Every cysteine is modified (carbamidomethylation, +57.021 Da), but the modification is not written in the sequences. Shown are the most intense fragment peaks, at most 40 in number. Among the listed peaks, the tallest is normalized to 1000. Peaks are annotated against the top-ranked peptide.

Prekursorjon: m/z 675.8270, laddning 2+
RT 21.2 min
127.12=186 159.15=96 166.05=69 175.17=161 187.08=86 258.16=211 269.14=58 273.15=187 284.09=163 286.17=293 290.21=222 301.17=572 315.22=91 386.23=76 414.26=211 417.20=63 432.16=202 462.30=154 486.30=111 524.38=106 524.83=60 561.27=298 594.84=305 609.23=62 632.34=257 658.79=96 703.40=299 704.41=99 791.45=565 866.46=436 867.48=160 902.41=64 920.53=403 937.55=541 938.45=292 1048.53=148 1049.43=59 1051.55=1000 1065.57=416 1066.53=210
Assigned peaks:
- 159.15: imm W
- 175.17: y1
- 258.16: a2
- 269.14: b2-NH3
- 273.15: y2-NH3
- 286.17: b2
- 290.21: y2
- 386.23: a3
- 414.26: b3
- 462.30: y4
- 524.38: y10-H2O²⁺
- 561.27: y5
- 632.34: y6
- 703.40: y7
- 704.41: y7 M+1
- 866.46: y8
- 867.48: y8 M+1
- 937.55: y9
- 938.45: y9 M+1
- 1048.53: y10-NH3
- 1049.43: y10-NH3 M+1
- 1065.57: y10
- 1066.53: y10 M+1
Peptide matches:
- VWQAYAAVGDDR (99%)
Modified residues: none | Chemical formula: C60H87N17O19 | Calculated mass: 1349.6364 Da | Precursor error: +2.2 ppm | Backbone bonds with an ion: 9 of 11 | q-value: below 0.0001 | Protein: GMP synthase [glutamine-hydrolyzing] (guaA, A9A5Z1) | Location: 426-437 | Species: Nitrosopumilus maritimus | Observed mass: 1349.639 Da | Residues the ladder does not order: V1-W2, G9-D10

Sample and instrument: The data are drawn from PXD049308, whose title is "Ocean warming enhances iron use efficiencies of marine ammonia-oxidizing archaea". This sample is of Nitrosopumilus maritimus SCM1 origin. Conditions of this sample: strain: SCM1; material: whole cells; medium: trace metal clean medium with 1 mM ammonia. Peptides were produced with trypsin as the protease. Measurements were performed with Orbitrap Fusion as the instrument. Fragment tolerance: 0.5 m/z.